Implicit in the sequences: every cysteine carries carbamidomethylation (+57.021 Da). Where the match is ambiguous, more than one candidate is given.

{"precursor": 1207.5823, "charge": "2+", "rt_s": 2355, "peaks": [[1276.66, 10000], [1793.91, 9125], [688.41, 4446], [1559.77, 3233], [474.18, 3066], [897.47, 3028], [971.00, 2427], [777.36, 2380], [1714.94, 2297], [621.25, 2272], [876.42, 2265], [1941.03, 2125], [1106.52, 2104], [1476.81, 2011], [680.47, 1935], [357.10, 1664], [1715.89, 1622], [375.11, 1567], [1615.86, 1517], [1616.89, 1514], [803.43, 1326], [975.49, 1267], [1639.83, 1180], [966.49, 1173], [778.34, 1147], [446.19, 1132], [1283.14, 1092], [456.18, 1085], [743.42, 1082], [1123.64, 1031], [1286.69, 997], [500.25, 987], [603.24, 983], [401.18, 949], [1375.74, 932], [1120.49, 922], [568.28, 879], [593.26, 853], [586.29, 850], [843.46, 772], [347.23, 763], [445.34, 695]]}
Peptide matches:
1. DDSGVFPGYTVPNVYDPMISKL (fairly confident)
Matched intensity: 57%; Backbone bonds with an ion: 10 of 21; Taxon: Myxococcus xanthus; Order taken from the database: D1-G4, P7-G8, Y9-T10, P12-V14, P17-I19, S20-L22
Ion assignments: 347.23: y3 | 357.10: b4-H2O | 375.11: b4 | 456.18: b5-H2O | 474.18: b5 | 593.26: a6 | 603.24: b6-H2O | 621.25: b6 | 688.41: y6 | 803.43: y7 | 897.47: y16^2+ | 966.49: y8 | 971.00: y17^2+ | 1120.49: b11-H2O | 1276.66: y11 | 1375.74: y12 | 1639.83: y14 | 1793.91: y16

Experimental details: The sample was obtained from Myxococcus xanthus DK 1622. Sample conditions: strain: DK1622 background; material: cells. Peptides were produced with trypsin as the protease. The peptide ions were fragmented by HCD; the mass spectrometer was Orbitrap Exploris 480.